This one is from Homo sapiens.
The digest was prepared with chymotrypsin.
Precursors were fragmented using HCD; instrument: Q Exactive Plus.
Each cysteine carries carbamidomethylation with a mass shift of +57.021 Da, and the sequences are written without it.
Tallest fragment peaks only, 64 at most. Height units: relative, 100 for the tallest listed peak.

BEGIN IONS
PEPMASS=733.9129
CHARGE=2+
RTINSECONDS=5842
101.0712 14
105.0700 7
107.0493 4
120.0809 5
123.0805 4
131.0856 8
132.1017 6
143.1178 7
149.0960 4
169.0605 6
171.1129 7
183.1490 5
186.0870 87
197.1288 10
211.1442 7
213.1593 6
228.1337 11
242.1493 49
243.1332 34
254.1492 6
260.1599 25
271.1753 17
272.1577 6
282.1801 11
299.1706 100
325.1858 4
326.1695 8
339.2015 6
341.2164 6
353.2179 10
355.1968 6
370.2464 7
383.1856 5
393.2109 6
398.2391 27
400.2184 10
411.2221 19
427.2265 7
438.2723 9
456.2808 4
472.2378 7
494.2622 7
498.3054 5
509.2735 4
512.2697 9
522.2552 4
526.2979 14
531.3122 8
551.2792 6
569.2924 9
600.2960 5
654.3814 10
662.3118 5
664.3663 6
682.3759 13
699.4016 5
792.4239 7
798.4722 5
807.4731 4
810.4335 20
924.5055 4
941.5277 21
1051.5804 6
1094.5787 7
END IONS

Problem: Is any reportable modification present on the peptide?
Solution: No.

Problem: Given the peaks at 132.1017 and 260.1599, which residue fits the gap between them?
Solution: The distance between the peaks is 128.0582, which fits the residue mass of glutamine (Q), 128.0586.

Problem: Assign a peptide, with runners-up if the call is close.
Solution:
- ANIVQPLAETGLQL (very high)

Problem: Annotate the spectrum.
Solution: 101.0712 imm(Q) | 132.1017 y1 | 143.1178 internal-GL-CO | 169.0605 b2-NH3 | 171.1129 internal-GL | 183.1490 internal-PL-CO | 186.0870 b2 | 211.1442 internal-PL | 213.1593 internal-IV | 228.1337 internal-NI | 242.1493 y2-H2O | 243.1332 y2-NH3 | 254.1492 internal-TGL-H2O | 260.1599 y2 | 271.1753 a3 | 272.1577 internal-TGL | 282.1801 internal-PLA | 299.1706 b3 | 325.1858 internal-VQP | 339.2015 internal-QPL | 341.2164 internal-IVQ | 370.2464 a4 | 398.2391 b4 | 400.2184 internal-TGLQ | 411.2221 internal-PLAE | 438.2723 internal-IVQP | 498.3054 a5 | 509.2735 b5-NH3 | 512.2697 internal-PLAET | 526.2979 b5 | 531.3122 y5 | 569.2924 internal-PLAETG | 807.4731 b8 | 924.5055 y9-NH3 | 941.5277 y9 | 1051.5804 y10-H2O | 1094.5787 b11

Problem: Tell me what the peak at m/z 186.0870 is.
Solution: m/z 186.0870 is identified as b2, representing the first 2 residues (AN), charge 1+.

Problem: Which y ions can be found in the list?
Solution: y1, y2, y5 and y9.

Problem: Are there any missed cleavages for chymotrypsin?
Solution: 2 left uncut: after L7 and L12.